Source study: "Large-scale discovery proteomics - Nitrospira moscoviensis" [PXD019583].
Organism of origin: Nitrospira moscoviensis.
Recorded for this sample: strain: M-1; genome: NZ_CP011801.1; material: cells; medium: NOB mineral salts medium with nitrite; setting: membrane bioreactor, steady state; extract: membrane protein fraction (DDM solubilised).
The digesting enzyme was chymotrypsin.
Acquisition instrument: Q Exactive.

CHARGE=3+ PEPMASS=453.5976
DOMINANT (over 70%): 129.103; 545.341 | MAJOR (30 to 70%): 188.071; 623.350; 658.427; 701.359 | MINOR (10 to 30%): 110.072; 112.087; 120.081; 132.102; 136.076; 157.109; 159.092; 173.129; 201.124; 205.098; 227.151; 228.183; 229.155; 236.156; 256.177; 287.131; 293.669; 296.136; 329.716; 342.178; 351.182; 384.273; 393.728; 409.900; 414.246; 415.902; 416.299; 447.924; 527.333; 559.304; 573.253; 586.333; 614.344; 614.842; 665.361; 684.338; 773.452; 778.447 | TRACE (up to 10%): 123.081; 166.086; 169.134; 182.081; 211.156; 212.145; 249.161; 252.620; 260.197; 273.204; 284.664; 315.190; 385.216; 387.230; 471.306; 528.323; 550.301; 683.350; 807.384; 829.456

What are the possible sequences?
RVKSDDLERKL
Conf.: confident, 99%

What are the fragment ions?
mz,ion
112.09,Imm-R-NH3
120.08,b2-NH3++
132.10,y1+
227.15,b4-H2O++
228.18,a2+
236.16,b4++
256.18,b2+
260.20,y2+
284.66,b5-H2O++
293.67,b5++
329.72,y5++
342.18,b6-H2O++
351.18,b6++
384.27,b3+
387.23,y6++
414.25,int ERK
416.30,y3+
447.92,precursor-NH3+++
471.31,b4+
527.33,y4-H2O+
545.34,y4+
550.30,b9++
586.33,b5+
614.34,b10++
614.84,b10++ isotope
658.43,y5+
683.35,b6-H2O+
684.34,b6-NH3+
701.36,b6+
773.45,y6+

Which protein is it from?
OmpA-like domain-containing protein (NITMOv2_2507, A0A0K2GD97), residues 128 to 138.

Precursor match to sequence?
The theoretical value, m/z 453.5965, yields a relative error of +2.4 ppm.

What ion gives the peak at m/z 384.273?
You are looking at b3+ at m/z 384.273, which corresponds to the first 3 residues (RVK), charge 1+.

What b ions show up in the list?
b2, b3, b4, b5, b6, b9 and b10.